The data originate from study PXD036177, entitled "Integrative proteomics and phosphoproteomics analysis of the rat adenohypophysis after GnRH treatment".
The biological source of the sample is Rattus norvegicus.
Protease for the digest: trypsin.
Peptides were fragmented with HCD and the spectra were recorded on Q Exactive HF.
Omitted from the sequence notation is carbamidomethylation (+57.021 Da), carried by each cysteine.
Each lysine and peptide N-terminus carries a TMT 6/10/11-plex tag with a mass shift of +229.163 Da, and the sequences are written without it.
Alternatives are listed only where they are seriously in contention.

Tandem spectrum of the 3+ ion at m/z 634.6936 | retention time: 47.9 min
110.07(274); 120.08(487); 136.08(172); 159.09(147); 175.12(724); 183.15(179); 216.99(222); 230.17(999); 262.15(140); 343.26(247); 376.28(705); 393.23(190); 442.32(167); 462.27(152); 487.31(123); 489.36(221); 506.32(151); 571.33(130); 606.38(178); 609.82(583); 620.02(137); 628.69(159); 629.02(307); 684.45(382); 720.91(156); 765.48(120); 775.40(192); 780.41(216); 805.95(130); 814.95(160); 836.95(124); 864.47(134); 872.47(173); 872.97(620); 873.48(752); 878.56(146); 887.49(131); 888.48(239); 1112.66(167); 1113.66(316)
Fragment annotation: y1 +R 175.12; y4 +STV 462.27; y11^2 609.82; y14^2 +VLE 780.41; b1 +L 343.26; b2 +V 442.32; b4 +LE 684.45; b11^2 720.91; b13^2 +ST 814.95; b14^2 +V 864.47; b13-18^2 805.95; precursor-18^3 628.69; precursor-17^3 629.02; H immonium 110.07; tag ion 230.17
ID: LVLEVAQHLGESTVR with a sodium ion in place of a proton (+21.982 Da) (unlocalised), probability 0.35
Neutral mass: 1901.059 Da